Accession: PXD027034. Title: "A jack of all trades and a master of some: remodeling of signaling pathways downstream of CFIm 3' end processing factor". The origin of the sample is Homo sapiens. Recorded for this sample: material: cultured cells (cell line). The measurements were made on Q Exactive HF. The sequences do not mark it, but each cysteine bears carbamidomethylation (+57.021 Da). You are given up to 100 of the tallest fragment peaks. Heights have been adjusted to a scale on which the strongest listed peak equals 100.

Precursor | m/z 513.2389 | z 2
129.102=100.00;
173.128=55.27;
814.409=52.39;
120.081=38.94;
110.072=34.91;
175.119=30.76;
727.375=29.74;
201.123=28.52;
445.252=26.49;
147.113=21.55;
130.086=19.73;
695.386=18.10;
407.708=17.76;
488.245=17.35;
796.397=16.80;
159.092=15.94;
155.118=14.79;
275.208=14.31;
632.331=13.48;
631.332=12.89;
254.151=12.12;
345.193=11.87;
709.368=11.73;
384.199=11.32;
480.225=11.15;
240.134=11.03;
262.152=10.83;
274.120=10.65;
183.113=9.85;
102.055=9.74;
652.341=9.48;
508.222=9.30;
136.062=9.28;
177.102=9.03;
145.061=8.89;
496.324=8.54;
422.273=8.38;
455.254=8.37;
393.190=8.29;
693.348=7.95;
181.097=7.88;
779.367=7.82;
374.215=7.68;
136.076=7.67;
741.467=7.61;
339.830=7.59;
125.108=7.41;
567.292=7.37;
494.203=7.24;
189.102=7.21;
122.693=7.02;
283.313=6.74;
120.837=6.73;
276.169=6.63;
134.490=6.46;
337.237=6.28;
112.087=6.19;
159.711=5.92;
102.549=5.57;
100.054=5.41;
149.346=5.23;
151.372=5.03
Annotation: imm(E) = 102.055, imm(R-17) = 112.087, a2 = 173.128, y1 = 175.119, b2-18 = 183.113, b2 = 201.123, y2 = 262.152, y8-98^2+ = 407.708, y4 = 488.245, y7-98 = 727.375, y8-98 = 814.409
Best candidate: LSLGS(+79.97)PESR
How sure: very strong
Mods: phosphorylation on S5 | Monoisotopic mass: 1024.4590 Da | Mass error: +4.1 ppm | Explained intensity: 29% | Neutral mass: 1024.463 Da